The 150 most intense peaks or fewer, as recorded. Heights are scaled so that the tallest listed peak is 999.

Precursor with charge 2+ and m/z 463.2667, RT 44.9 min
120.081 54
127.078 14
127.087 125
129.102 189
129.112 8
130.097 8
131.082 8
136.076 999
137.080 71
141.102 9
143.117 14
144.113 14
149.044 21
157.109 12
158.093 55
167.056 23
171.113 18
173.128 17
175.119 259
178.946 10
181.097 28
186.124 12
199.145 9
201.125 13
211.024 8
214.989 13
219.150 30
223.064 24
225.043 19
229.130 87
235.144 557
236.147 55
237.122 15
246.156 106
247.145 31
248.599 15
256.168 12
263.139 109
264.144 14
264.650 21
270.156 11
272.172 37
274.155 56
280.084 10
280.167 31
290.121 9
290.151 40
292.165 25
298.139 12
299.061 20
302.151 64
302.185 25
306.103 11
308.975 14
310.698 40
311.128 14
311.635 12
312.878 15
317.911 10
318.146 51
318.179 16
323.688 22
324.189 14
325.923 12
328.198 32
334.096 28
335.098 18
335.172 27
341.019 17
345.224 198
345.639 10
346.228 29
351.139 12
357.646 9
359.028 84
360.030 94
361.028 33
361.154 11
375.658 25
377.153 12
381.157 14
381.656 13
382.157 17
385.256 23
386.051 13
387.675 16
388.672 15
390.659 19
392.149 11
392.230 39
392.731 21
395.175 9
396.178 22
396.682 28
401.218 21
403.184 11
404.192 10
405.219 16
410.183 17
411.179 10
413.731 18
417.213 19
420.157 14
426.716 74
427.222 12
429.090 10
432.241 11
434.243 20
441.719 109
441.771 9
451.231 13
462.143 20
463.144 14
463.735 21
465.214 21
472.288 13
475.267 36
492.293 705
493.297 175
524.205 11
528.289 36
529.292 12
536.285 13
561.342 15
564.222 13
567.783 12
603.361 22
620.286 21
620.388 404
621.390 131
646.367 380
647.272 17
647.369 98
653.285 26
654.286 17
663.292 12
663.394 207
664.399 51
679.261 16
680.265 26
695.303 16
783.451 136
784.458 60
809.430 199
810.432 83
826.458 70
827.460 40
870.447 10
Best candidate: VYK(+43.01)FVAR
Probability correct: 85%
Mods: carbamylation on K3 | Formula: C44H68N12O10 | Calculated monoisotopic mass: 924.5181 Da | Error: +0.8 ppm | Backbone bonds with an ion: 6 of 6 | From protein: Myosin VIIa (PTSG_00762, F2TXE3) | Protein positions: 1168-1174 | Species: Salpingoeca rosetta | Precursor neutral mass: 924.519 Da | Order taken from the database: none
Assignments: 120.081 immonium F, 129.112 immonium R, 136.076 immonium Y, 137.080 immonium Y isotope, 143.117 int(VA-CO), 157.109 y1-H2O, 158.093 y1-NH3, 171.113 int(VA), 175.119 y1, 219.150 int(FV-CO), 229.130 y2-NH3, 235.144 a2, 236.147 a2 isotope, 246.156 y2, 247.145 int(FV), 263.139 b2, 264.144 b2 isotope, 318.179 int(FVA), 323.688 y5-NH3 2+, 324.189 y5-NH3 2+ isotope, 328.198 y3-NH3, 335.172 int(YK(+43.01)), 345.224 y3, 346.228 y3 isotope, 405.219 y6-NH3 2+, 413.731 y6 2+, 417.213 b3-NH3, 434.243 b3, 475.267 y4-NH3, 492.293 y4, 493.297 y4 isotope, 646.367 y5-NH3, 647.369 y5-NH3 isotope, 663.394 y5, 664.399 y5 isotope, 809.430 y6-NH3, 810.432 y6-NH3 isotope, 826.458 y6, 827.460 y6 isotope

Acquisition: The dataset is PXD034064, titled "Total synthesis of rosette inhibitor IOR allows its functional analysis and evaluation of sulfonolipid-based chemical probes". Digestion protease: trypsin.